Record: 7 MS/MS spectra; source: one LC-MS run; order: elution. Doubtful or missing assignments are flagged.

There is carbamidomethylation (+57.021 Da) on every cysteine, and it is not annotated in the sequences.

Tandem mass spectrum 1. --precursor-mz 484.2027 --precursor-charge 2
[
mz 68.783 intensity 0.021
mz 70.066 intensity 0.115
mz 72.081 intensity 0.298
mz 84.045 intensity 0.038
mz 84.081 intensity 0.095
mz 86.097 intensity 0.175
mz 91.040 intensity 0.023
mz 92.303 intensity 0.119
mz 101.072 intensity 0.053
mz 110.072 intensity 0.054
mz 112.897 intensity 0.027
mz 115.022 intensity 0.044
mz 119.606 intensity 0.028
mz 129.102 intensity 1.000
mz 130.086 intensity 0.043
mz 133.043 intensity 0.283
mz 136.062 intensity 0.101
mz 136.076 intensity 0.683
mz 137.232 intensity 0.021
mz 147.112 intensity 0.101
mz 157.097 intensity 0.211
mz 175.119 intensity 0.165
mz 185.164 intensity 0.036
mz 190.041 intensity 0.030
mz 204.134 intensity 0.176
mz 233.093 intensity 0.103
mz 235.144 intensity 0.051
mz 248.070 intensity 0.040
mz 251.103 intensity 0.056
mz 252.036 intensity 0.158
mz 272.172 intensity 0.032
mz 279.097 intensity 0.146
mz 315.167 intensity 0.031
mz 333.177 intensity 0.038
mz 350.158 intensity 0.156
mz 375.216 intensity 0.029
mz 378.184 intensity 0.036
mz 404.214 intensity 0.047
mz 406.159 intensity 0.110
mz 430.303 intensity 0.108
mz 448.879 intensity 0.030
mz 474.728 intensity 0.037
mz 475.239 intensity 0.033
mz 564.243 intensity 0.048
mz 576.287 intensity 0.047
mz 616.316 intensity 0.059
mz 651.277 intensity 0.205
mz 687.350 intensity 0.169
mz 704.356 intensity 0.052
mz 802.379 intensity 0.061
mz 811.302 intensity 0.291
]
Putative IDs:
1. GVCSCAEGK, probability 0.99
Monoisotopic mass: 966.3899 Da; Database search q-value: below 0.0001; Protein's organism: Mus musculus; Order not shown by the fragments: G1-V2
Labelled peaks:
147.112: y1
204.134: y2
333.177: y3
404.214: y4
564.243: y5
651.277: y6
811.302: y7
406.159: y7(2+)
157.097: b2
130.086: y1-17
315.167: y3-18
129.102: a2
248.070: internal CS
72.081: V immonium
84.045: E-18 immonium
84.081: K-17 immonium
133.043: C(cam) immonium

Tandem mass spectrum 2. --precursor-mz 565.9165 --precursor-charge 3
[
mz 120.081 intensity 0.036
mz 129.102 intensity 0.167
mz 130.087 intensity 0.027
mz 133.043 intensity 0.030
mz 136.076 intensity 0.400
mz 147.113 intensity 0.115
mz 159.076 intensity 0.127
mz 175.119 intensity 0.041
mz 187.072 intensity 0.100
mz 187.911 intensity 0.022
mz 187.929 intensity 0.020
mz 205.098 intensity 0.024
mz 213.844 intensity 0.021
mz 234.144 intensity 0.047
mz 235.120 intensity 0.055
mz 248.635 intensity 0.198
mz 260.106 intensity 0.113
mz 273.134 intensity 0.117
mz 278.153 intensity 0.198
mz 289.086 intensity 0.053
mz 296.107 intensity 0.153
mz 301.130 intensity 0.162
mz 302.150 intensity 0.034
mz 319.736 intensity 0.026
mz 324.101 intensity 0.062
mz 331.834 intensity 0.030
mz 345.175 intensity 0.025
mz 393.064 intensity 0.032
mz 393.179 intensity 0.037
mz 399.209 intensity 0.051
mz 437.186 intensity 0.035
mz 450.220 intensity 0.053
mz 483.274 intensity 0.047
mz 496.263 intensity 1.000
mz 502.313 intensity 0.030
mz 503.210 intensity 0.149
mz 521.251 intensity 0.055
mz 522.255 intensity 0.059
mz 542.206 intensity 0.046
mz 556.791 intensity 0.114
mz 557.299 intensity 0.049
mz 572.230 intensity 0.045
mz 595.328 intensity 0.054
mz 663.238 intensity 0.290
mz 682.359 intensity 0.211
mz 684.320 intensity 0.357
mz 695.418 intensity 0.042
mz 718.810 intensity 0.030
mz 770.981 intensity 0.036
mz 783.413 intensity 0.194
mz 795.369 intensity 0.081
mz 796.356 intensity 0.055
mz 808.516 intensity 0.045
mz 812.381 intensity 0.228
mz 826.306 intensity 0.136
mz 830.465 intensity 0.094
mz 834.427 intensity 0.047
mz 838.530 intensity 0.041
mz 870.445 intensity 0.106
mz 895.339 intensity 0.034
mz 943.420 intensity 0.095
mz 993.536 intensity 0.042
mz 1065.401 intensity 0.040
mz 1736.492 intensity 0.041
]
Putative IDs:
1. HYMACYSTSVPHSR, probability 0.99
Monoisotopic mass: 1694.7293 Da; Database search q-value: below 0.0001; Protein's organism: Mus musculus; Order not shown by the fragments: H1-Y2, M3-A4, H12-S13
Labelled peaks:
175.119: y1
399.209: y3
496.263: y4
248.635: y4(2+)
595.328: y5
682.359: y6
783.413: y7
870.445: y8
301.130: b2
503.210: b4
663.238: b5
826.306: b6
542.206: b9-18(2+)
273.134: a2
235.120: internal PH
296.107: internal CY-28
324.101: internal CY
133.043: C(cam) immonium
136.076: Y immonium

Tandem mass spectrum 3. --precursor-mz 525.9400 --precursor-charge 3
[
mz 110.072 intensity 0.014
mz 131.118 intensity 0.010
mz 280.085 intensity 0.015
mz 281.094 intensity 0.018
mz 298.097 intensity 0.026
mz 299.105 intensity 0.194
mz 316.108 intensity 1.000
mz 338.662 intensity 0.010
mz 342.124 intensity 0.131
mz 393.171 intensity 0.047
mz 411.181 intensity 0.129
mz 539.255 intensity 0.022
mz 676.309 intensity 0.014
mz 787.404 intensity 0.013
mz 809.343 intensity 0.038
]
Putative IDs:
1. LRPEYQLHSYNR, probability 0.90
Monoisotopic mass: 1574.7954 Da; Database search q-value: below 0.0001; Order not shown by the fragments: L1-Q6, S9-R12
Labelled peaks:
539.255: y4
676.309: y5
338.662: y5(2+)
787.404: b6
110.072: H immonium

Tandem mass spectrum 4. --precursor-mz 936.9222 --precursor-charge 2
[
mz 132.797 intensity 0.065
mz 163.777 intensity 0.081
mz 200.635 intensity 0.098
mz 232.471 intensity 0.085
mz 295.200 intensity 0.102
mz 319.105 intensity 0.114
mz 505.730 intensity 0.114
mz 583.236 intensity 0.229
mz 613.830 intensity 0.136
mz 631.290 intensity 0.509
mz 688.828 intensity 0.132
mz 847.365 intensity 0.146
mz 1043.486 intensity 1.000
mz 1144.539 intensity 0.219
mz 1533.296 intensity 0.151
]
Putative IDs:
1. EVENEQTPVSEPEEEK, probability 0.90
Monoisotopic mass: 1871.8272 Da; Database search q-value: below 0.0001; Protein's organism: Mus musculus; Order not shown by the fragments: E1-Q6, P8-V9, S10-E11, P12-K16
Labelled peaks:
631.290: y5
847.365: y7
1043.486: y9
1144.539: y10
583.236: b5-18

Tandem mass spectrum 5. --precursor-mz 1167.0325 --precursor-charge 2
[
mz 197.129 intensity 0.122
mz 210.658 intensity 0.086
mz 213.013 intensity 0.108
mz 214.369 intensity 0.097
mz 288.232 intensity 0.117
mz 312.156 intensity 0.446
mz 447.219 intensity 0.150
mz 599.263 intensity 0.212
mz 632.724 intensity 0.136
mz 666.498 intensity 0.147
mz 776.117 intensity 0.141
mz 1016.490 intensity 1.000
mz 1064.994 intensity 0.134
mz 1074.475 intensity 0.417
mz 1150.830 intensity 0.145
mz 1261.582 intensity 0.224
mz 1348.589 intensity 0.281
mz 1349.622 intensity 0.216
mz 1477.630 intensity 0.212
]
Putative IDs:
1. ETVKFM[Oxidation]YTDWADRDSPEAR, probability 0.55
2. SVPVDSAEAQSGGMPEETLENGK via the M+1 peak, probability 0.15
3. other, probability 0.30
The fragments do not clearly separate these candidates.
Labelled peaks, assuming the first:
1016.490: b8
312.156: b3-18

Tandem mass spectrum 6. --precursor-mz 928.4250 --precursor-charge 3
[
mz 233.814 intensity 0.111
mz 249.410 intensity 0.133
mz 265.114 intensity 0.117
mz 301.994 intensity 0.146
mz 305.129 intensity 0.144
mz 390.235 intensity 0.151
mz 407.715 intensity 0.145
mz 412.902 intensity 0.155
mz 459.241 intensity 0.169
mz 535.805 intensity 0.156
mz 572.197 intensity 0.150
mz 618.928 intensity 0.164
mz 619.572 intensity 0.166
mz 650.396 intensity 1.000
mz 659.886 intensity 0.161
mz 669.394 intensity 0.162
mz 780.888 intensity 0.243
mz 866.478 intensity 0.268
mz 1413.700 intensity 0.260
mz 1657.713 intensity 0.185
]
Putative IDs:
1. TSFDQDSDVDIFPSDFTSEPPALPR, probability 0.60
2. other, probability 0.40
Labelled peaks:
650.396: y6
866.478: y8
1413.700: y13
780.888: y14(2+)

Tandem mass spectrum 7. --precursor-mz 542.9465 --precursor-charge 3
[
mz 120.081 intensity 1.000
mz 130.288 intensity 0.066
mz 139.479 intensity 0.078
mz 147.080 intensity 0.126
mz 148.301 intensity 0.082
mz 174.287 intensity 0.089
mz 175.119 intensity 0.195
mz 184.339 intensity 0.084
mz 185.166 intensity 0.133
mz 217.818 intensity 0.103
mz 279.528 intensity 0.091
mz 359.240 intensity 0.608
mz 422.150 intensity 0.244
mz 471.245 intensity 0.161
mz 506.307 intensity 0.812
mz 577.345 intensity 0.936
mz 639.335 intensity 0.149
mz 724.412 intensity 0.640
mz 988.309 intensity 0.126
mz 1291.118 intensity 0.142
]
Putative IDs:
1. VIEEVSDMFAFIAR, probability 0.90
Monoisotopic mass: 1625.8123 Da; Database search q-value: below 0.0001; Protein's organism: Mus musculus; Order not shown by the fragments: V1-E4, V5-M8, I12-A13
Labelled peaks:
175.119: y1
359.240: y3
506.307: y4
577.345: y5
724.412: y6
471.245: b4
639.335: b6-18
185.166: a2
120.081: F immonium

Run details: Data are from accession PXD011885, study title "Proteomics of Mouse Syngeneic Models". Source species: Mus musculus. Conditions of this sample: strain: CT26; tumor type: colorectal cancer; extract: membrane-enriched fraction. Proteolysis was carried out with trypsin. Acquired on Q Exactive with HCD.